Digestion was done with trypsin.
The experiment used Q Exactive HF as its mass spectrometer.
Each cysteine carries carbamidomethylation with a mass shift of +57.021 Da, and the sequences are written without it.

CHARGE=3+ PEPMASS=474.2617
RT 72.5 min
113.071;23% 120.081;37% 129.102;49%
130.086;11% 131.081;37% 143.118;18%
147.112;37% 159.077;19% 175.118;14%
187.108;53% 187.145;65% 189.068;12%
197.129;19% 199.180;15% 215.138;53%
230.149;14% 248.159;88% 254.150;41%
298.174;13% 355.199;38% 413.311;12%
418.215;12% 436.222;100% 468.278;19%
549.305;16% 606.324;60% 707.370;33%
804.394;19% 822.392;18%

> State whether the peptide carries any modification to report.
No.

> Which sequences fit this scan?
GTLTLIDTGIGMTK - secure

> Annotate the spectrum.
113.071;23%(?) 120.081;37%(?) 129.102;49%(y1-H2O+)
130.086;11%(y1-NH3+) 131.081;37%(a2+) 143.118;18%(?)
147.112;37%(y1+) 159.077;19%(b2+) 175.118;14%(?)
187.108;53%(?) 187.145;65%(internal TL-CO) 189.068;12%(internal GM)
197.129;19%(internal TL-H2O) 199.180;15%(?) 215.138;53%(internal TL)
230.149;14%(y2-H2O+) 248.159;88%(y2+) 254.150;41%(b3-H2O+)
298.174;13%(?) 355.199;38%(b4-H2O+) 413.311;12%(?)
418.215;12%(y4-H2O+) 436.222;100%(y4+) 468.278;19%(b5-H2O+)
549.305;16%(y5+) 606.324;60%(y6+) 707.370;33%(y7+)
804.394;19%(y8-H2O+) 822.392;18%(y8+)

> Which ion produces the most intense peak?
m/z 436.222 is labelled y4+, which refers to the last 4 residues (GMTK), charge 1+.

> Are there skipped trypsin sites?
No, none.